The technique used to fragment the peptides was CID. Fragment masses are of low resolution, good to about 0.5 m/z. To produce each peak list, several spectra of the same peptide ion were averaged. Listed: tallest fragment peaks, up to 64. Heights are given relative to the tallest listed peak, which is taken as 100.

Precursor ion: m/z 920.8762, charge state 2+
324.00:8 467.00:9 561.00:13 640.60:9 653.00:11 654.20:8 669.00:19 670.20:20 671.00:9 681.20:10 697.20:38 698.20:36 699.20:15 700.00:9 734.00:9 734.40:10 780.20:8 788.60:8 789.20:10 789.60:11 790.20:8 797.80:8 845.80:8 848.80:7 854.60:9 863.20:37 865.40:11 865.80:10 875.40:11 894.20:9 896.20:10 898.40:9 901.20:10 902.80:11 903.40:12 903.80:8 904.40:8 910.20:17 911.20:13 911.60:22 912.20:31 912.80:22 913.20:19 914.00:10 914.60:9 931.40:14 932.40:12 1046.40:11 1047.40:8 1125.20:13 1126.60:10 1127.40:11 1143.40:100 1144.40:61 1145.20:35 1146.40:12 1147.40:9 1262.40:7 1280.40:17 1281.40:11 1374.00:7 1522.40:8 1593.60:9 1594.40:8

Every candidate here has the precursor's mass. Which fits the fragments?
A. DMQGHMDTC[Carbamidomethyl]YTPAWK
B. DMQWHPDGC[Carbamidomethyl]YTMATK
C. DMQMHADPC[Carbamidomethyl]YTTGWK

Candidate B, DMQWHPDGC[Carbamidomethyl]YTMATK. The counts of b and y ions that match are 6 for A, 14 for B and 5 for C.

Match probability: 99%
Assigned peaks: b4 561.00 | y11(2+) 640.60 | a5 670.20 | b5-NH3 681.20 | y6-NH3 697.20 | y12(2+) 734.00 | y14(2+) 863.20 | b7 910.20 | prec-H2O(2+) 912.20 | y8 931.40 | y9 1046.40 | y9 M+1 1047.40 | b9 1127.40 | y10 1143.40 | y10 M+1 1144.40 | y11 1280.40 | y11 M+1 1281.40 | b12 1522.40 | b13 1593.60 | b13 M+1 1594.40